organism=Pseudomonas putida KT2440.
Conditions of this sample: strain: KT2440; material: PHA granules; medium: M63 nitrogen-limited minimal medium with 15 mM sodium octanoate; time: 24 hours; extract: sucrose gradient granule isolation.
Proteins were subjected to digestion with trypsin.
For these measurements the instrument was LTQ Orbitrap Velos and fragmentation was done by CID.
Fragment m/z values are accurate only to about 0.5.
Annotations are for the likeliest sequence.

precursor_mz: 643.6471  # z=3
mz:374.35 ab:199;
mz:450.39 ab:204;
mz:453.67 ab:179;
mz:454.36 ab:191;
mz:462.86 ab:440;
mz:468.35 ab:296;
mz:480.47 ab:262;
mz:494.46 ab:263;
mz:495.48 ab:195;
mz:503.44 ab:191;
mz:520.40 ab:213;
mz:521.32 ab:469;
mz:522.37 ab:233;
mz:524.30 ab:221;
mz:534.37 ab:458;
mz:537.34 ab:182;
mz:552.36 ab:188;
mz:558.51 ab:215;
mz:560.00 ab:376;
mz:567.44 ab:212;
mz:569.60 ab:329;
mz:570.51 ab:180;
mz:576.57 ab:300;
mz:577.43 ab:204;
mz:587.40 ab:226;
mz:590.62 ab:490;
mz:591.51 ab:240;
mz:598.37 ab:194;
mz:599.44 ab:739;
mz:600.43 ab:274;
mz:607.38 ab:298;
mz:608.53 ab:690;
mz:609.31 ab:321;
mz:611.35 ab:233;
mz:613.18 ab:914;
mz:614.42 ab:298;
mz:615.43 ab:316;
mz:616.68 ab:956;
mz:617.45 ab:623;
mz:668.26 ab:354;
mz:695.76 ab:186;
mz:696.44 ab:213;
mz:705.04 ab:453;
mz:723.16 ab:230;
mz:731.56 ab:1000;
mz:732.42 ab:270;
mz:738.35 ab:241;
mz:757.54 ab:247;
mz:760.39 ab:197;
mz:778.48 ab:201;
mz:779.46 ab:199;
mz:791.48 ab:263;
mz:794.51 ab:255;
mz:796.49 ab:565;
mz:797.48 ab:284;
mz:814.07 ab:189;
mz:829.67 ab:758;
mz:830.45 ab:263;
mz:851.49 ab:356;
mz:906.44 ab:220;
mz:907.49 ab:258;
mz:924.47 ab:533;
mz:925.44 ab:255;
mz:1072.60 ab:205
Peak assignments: y3 (374.35); b8 2+ (453.67); y7 2+ (462.86); b5 (468.35); b9-H2O 2+ (494.46); y4 (521.32); b10-H2O 2+ (558.51); b10 2+ (567.44); y9 2+ (576.57); y5 (668.26); b12 2+ (705.04); y11 2+ (731.56); b7-H2O (760.39); b7 or b13 2+ (778.48); y6 (796.49); y6 isotope (797.48); b14 2+ (814.07); y13 2+ (829.67); b8 (906.44); y7 (924.47); y7 isotope (925.44)
Leading candidate: LGTPVYM(+15.99)QVQQM(+15.99)FAQR
ID confidence: almost certain
Not ruled out: n/a
Elemental formula: C84H133N23O25S2
Backbone bonds with an ion: 10 of 15
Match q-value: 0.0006
From protein: DUF2059 domain-containing protein (PP_1756, Q88M19)
Location: 43-58
Species: Pseudomonas putida
Measured neutral mass: 1927.919 Da